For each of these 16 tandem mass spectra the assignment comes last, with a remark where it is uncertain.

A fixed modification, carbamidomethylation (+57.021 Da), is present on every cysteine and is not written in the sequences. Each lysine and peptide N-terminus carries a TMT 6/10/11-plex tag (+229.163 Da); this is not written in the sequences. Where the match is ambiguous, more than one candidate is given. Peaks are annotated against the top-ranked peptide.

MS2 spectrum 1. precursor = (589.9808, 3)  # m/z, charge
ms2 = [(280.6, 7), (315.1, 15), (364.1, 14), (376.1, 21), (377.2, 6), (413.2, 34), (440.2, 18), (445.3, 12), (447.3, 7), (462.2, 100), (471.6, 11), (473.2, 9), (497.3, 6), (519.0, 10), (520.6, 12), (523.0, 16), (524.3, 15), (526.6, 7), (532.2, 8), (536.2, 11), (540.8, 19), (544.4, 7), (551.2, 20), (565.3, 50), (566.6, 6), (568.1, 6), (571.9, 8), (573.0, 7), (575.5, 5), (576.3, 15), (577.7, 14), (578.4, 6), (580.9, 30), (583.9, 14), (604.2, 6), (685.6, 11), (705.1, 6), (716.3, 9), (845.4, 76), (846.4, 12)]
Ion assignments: 376.1: y1+ +K | 280.6: y3++ +PS | 364.1: y4++ +S(ph) | 462.2: y6++ +PV | 526.6: y7++ +E | 532.2: b3+ +QSS | 716.3: b5+ +LA | 845.4: b6+ +E | 471.6: b7++ +P | 413.2: y6-H3PO4++ | 604.2: b10-H3PO4++ | 445.3: b2+ or y2-H2O+ | 377.2: y1+ iso1 | 846.4: b6+ iso1
Best match: QSSLAEPVS(ph)PSK
Reliability: strong, 95%
Lower-ranked matches: QSSLAEPVSPS(ph)K [very weak, 5%]
The site of the modification is ambiguous.
Precursor mass error: -0.9 ppm; Bond coverage: 7 of 11; Precursor neutral mass: 1766.921 Da

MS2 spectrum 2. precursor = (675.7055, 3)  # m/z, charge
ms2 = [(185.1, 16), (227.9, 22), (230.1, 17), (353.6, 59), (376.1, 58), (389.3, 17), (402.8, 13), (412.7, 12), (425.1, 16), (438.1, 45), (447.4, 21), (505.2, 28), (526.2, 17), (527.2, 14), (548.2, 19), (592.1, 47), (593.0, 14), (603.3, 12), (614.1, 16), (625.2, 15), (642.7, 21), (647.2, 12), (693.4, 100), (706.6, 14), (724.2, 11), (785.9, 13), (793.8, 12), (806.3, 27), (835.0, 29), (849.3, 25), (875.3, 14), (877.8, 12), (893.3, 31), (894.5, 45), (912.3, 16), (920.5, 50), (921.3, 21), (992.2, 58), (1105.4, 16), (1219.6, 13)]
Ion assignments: 376.1: y1+ +K | 505.2: y2+ +E | 592.1: y3+ +S | 693.4: y4+ +T | 806.3: y5+ +I | 920.5: y6+ +N | 893.3: b6+ | 992.2: b7+ +V | 1105.4: b8+ +I | 1219.6: b9+ +N | 526.2: b3-H3PO4+ | 724.2: b5-H3PO4+ | 875.3: b6-H2O+ | 894.5: b7-H3PO4+ | 593.0: y3+ iso1 | 921.3: y6+ iso1
Best match: NLS(ph)PTAVINITSEK
Reliability: strong, 90%
Lower-ranked matches: NLSPT(ph)AVINITSEK [very weak, 5%]
The site of the modification is ambiguous.
Precursor mass error: -0.7 ppm; Bond coverage: 8 of 13; Precursor neutral mass: 2024.095 Da

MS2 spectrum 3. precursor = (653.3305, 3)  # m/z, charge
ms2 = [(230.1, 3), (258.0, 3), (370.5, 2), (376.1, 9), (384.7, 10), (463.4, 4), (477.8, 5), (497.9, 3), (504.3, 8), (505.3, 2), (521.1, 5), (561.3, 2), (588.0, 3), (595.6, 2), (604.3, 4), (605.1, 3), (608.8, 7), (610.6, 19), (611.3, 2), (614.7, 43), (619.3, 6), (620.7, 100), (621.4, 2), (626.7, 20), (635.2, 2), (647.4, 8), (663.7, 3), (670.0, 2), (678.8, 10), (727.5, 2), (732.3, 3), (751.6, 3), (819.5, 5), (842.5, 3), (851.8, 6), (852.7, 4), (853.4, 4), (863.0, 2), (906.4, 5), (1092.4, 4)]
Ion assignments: 376.1: y1+ +K | 504.3: y2+ +Q | 619.3: y3+ +D | 732.3: y4+ +L | 819.5: y5+ +S | 906.4: y6+ +S | 1092.4: y7+ +W | 384.7: b5-H3PO4++ | 477.8: b6-H3PO4++ | 521.1: b7-H3PO4++ | 678.8: b10-H3PO4++ | 620.7: precursor-H3PO4+++ | 647.4: precursor-H2O+++ | 505.3: y2+ iso1
Best match: ERPSS(ph)WSSLDQK
Reliability: weak, 55%
Lower-ranked matches: ERPS(ph)SWSSLDQK [weak, 45%]
The site of the modification is ambiguous.
Precursor neutral mass: 1956.970 Da

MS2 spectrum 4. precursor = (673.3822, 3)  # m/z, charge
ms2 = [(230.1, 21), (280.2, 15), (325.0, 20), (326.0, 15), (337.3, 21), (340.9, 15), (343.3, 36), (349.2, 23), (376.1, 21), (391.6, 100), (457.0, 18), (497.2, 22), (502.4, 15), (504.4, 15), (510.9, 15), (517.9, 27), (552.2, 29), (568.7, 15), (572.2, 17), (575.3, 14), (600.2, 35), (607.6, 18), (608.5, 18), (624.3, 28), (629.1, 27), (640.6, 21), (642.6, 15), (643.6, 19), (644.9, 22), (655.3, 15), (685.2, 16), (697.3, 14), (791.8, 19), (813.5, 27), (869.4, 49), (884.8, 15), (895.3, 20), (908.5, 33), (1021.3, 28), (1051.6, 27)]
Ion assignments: 376.1: y1+ +K | 337.3: y4++ +PSI | 869.4: y6+ +PV | 908.5: b6+ | 1021.3: b7+ +I | 575.3: b8++ +Q | 655.3: y4-H2O+ | 600.2: b4-H3PO4+ | 697.3: b5-H3PO4+ | 502.4: b7-H2O++ | 624.3: b10-H3PO4++ or b9++ | 640.6: precursor-H3PO4+++
Best match: SDVS(ph)PIIQPVPSIK
Reliability: strong, 90%
Lower-ranked matches: S(ph)DVSPIIQPVPSIK [very weak, 5%]
The site of the modification is ambiguous.
Precursor mass error: -0.9 ppm; Bond coverage: 5 of 13; Precursor neutral mass: 2017.125 Da

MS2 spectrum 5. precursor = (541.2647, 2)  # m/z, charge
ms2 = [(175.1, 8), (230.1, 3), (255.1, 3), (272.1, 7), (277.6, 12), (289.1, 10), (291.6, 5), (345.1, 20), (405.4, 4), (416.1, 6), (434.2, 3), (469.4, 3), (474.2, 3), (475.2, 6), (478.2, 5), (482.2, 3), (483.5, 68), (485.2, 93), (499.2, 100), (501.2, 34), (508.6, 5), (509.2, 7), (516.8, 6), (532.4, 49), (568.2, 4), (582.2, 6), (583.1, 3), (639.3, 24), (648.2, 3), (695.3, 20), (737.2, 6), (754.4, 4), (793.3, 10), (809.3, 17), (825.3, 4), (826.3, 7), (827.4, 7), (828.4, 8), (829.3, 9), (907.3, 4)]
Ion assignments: 175.1: y1+ +R | 289.1: y2+ +N | 499.2: y4+ +PI | 737.2: y6+ +AS(ph) | 345.1: b1+ +D | 416.1: b2+ +A | 793.3: b5+ +S(ph)PI | 907.3: b6+ +N | 272.1: y2-NH3+ | 482.2: y4-NH3+ | 568.2: y5-H3PO4+ | 648.2: y5-H2O+ | 639.3: y6-H3PO4+ | 485.2: b3-H3PO4+ | 582.2: b4-H3PO4+ | 695.3: b5-H3PO4+ | 809.3: b6-H3PO4+ | 532.4: precursor-H2O++
Best match: DAS(ph)PINR
Reliability: very strong, 99%
Lower-ranked matches: nothing close
Precursor mass error: -1.8 ppm; Bond coverage: 5 of 6; Precursor neutral mass: 1080.515 Da

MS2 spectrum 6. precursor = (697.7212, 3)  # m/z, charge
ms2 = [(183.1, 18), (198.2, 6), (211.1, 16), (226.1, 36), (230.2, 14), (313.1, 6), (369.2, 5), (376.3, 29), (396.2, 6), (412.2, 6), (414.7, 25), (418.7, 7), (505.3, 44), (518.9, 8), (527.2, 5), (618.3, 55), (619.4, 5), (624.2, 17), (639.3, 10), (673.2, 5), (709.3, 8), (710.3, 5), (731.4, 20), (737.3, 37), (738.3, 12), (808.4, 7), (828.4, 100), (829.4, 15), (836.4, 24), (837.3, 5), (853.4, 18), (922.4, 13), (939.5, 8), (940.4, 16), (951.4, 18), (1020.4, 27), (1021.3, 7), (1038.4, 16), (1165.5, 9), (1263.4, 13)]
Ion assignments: 376.3: y1+ +K | 505.3: y2+ +E | 618.3: y3+ +L | 731.4: y4+ +L | 828.4: y5+ +P | 414.7: y5++ | 527.2: y7++ +PQ | 624.2: b3+ +S(ph)LN | 836.4: b5+ +LV | 418.7: b5++ | 951.4: b6+ +D | 1038.4: b7+ +S | 1263.4: b9+ +PQ | 939.5: y6-NH3+ | 412.2: b2-H3PO4+ | 639.3: b4-H3PO4+ | 853.4: b6-H3PO4+ | 940.4: b7-H3PO4+ | 1020.4: b7-H2O+ | 1165.5: b9-H3PO4+ | 709.3: a4+ | 808.4: a5+ | 737.3: b4+ or b11++ | 829.4: y5+ iso1 | 837.3: b5+ iso1 | 1021.3: b7-H2O+ iso1
Best match: S(ph)LNLVDSPQPLLEK
Reliability: very strong, 99%
Lower-ranked matches: nothing close
Precursor mass error: -0.6 ppm; Bond coverage: 9 of 13; Precursor neutral mass: 2090.142 Da

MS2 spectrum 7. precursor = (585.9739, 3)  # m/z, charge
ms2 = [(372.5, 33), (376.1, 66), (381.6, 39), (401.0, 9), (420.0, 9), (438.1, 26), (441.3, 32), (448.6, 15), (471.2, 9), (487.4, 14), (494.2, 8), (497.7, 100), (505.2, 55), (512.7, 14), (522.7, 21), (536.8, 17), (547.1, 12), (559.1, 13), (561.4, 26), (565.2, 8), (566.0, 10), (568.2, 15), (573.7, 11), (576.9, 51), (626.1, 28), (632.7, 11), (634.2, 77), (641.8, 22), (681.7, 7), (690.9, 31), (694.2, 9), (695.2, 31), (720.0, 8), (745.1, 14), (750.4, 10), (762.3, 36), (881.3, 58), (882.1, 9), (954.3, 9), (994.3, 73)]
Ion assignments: 376.1: y1+ +K | 505.2: y2+ +E | 634.2: y3+ +E | 762.3: y4+ +Q | 381.6: y4++ | 438.1: y5++ +L | 695.2: b4+ | 881.3: b5+ +W | 441.3: b5++ | 994.3: b6+ +L | 497.7: b6++ | 626.1: b8++ +QE | 690.9: b9++ +E | 448.6: b6-H3PO4++ | 512.7: b7-H3PO4++ | 641.8: b9-H3PO4++ | 681.7: b9-H2O++ | 882.1: b5+ iso1
Best match: S(ph)LGQWLQEEK
Reliability: very strong, 99%
Lower-ranked matches: nothing close
Precursor mass error: -0.6 ppm; Bond coverage: 6 of 9; Precursor neutral mass: 1754.900 Da

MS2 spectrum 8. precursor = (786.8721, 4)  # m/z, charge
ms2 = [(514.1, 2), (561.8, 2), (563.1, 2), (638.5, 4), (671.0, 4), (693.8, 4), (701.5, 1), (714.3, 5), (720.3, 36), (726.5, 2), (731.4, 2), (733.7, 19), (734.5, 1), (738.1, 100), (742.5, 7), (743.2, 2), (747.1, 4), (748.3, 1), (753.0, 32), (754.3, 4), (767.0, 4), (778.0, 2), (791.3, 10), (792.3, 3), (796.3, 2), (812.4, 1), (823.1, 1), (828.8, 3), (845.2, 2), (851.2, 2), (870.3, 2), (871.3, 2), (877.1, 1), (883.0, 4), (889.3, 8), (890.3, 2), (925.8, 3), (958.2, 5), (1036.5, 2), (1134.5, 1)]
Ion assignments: -
Best match: unknown
Precursor neutral mass: 3143.459 Da

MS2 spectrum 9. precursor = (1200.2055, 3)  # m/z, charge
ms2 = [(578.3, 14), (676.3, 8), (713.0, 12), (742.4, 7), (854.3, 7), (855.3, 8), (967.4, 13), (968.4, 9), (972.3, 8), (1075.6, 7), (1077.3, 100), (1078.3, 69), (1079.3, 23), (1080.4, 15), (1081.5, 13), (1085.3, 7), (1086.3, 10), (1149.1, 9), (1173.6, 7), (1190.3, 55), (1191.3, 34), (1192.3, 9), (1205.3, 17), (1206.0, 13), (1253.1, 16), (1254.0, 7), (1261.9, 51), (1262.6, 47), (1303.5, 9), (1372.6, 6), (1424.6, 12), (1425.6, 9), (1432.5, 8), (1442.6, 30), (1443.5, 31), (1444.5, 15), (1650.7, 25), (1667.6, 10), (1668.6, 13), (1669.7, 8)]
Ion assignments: -
Best match: no confident match
Precursor neutral mass: 3597.595 Da

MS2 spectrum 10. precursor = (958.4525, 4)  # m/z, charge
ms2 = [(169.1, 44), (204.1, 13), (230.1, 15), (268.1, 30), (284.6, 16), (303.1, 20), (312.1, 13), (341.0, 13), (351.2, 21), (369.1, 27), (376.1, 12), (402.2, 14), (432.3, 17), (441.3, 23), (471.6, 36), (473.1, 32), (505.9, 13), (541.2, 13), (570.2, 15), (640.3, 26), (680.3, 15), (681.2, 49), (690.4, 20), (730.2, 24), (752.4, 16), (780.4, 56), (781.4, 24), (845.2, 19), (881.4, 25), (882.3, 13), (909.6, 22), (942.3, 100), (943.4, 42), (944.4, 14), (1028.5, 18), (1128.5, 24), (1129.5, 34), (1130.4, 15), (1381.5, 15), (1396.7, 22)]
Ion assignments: -
Best match: unassigned
Precursor neutral mass: 3829.781 Da

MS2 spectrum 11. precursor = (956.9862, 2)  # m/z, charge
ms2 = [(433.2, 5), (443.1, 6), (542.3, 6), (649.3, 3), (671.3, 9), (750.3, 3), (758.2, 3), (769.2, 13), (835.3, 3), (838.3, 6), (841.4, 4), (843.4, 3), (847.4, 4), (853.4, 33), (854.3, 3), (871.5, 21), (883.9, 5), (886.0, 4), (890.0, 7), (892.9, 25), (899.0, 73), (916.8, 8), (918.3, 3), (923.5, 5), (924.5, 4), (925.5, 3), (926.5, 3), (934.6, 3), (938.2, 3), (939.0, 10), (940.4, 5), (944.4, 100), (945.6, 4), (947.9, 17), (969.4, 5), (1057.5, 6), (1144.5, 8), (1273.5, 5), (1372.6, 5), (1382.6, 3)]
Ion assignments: 433.2: y2+ +GK | 649.3: y4+ +SE | 750.3: y5+ +T | 847.4: y6+ +P | 944.4: y7+ +P | 1057.5: y8+ +L | 1144.5: y9+ +S | 1273.5: y10+ +E | 1372.6: y11+ +V | 769.2: b5+ | 969.4: b7+ +SL | 926.5: y7-H2O+ | 443.1: b3-H3PO4+ | 542.3: b4-H3PO4+ | 671.3: b5-H3PO4+ | 758.2: b6-H3PO4+ | 838.3: b6-H2O+ | 871.5: b7-H3PO4+ | 1382.6: b12-H3PO4+ | 947.9: precursor-H2O++ | 945.6: y7+ iso1
Best match: GSS(ph)VESLPPTSEGK
Reliability: weak, 60%
Lower-ranked matches: GS(ph)SVESLPPTSEGK [weak, 40%]
The site of the modification is ambiguous.
Precursor neutral mass: 1911.958 Da

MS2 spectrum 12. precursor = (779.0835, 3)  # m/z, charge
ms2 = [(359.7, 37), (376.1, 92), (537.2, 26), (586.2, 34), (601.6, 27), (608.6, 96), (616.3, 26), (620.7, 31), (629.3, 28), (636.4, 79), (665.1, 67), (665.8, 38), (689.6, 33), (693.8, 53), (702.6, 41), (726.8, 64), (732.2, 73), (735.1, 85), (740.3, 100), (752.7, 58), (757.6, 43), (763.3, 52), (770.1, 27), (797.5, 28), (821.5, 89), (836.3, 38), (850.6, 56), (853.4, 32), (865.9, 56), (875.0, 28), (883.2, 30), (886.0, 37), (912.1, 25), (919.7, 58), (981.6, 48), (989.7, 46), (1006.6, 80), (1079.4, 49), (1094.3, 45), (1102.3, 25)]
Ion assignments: 376.1: y1+ +K | 636.4: y3+ +FL | 821.5: y5+ +GQ | 1006.6: y7+ +GQ | 629.3: y9++ +HL | 726.8: y11++ +PV | 919.7: y15++ | 883.2: b6+ | 1079.4: b8+ +PV | 608.6: b9++ +H | 665.8: b10++ +L | 693.8: b11++ +G | 850.6: b14++ +QGQ | 586.2: b3-H3PO4+ | 616.3: b10-H3PO4++ | 875.0: b15-H3PO4++
Best match: TS(ph)WAGAPVHLGQGQFLK
Reliability: strong, 85%
Lower-ranked matches: T(ph)SWAGAPVHLGQGQFLK [very weak, 10%]
The site of the modification is ambiguous.
Precursor mass error: -0.2 ppm; Bond coverage: 9 of 16; Precursor neutral mass: 2334.229 Da

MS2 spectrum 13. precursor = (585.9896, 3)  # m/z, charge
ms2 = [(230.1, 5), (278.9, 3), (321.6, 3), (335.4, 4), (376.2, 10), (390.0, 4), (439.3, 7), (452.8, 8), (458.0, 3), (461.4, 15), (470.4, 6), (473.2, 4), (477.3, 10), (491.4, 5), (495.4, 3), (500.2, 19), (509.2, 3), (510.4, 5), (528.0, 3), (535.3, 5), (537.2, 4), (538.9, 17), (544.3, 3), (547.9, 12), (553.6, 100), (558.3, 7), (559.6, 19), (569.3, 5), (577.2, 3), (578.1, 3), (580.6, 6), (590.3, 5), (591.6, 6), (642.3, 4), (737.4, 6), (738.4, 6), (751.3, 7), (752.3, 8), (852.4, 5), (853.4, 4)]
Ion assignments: 376.2: y1+ +K | 477.3: y2+ +T | 590.3: y3+ +L | 737.4: y4+ +F | 852.4: y5+ +D | 495.4: y6++ +H | 452.8: b5++ | 510.4: b6++ +D | 335.4: b4-H3PO4++ | 461.4: b6-H3PO4++ | 642.3: b9-H3PO4++ | 553.6: precursor-H3PO4+++
Best match: RTS(ph)IHDFLTK
Reliability: moderate, 75%
Lower-ranked matches: RT(ph)SIHDFLTK [very weak, 20%]
The site of the modification is ambiguous.
Precursor neutral mass: 1754.947 Da

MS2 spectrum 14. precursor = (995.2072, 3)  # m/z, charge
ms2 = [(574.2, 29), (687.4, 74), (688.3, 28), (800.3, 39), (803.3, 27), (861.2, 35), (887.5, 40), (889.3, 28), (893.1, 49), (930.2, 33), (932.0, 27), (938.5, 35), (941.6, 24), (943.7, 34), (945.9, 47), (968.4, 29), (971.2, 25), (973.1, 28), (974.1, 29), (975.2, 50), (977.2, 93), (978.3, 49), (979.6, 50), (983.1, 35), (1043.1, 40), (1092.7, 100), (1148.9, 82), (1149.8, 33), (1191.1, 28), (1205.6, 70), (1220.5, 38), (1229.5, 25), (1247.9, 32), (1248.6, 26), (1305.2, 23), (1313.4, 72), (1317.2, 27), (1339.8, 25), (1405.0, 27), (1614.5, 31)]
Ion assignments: -
Best match: unidentified
Precursor neutral mass: 2982.600 Da

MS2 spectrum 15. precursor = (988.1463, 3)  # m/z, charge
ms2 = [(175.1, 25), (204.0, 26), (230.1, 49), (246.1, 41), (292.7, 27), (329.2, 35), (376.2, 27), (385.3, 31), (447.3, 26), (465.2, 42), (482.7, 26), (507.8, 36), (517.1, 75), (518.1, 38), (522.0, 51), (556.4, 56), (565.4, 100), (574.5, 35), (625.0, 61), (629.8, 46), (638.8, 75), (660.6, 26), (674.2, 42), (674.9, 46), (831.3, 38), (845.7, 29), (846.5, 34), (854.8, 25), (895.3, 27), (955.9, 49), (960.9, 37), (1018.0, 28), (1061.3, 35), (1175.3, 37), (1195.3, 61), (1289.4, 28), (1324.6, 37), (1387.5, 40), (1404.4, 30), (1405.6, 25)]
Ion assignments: 175.1: y1+ +R | 246.1: y2+ +A | 517.1: y5+ +AAE | 831.3: y8+ +QAD | 1061.3: y10+ +DD | 1289.4: y12+ +DL | 1404.4: y13+ +D | 895.3: b11++ | 385.3: b3-H3PO4++ | 465.2: b4-H3PO4++ | 522.0: b5-H3PO4++ | 565.4: b6-H3PO4++ | 638.8: b7-H3PO4++ | 845.7: b11-H3PO4++ | 1018.0: b14-H3PO4++ | 955.9: precursor-H3PO4+++ | 1405.6: y13+ iso1
Best match: KIS(ph)CLSFALDDLDDQADAAEAR
Reliability: strong, 95%
Lower-ranked matches: nothing close
Precursor mass error: -0.9 ppm; Bond coverage: 8 of 21; Precursor neutral mass: 2961.417 Da

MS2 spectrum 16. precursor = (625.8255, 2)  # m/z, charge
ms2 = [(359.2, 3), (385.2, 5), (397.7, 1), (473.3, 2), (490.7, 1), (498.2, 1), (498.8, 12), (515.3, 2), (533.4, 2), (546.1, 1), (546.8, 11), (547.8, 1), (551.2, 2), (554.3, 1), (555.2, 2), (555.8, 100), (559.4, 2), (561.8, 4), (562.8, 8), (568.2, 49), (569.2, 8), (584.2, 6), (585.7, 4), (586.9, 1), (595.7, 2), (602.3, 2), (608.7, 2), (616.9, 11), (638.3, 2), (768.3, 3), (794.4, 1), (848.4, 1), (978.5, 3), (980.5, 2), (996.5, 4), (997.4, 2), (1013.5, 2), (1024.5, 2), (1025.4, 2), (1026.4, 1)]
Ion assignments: -
Best match: no peptide assigned
Precursor neutral mass: 1249.636 Da

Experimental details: The analysed material came from Homo sapiens. Lysates reduced, alkylated, methanol/chloroform precipitated, LysC/trypsin digested, TMT10plex labelled, pooled; Fe-NTA phosphopeptide enrichment; nanoLC C18 Orbitrap, SPS-MS3 (HCD) and a second HCD-MS2 ion-trap analysis. MS used: Orbitrap Fusion. Fragment tolerance: 0.5 m/z.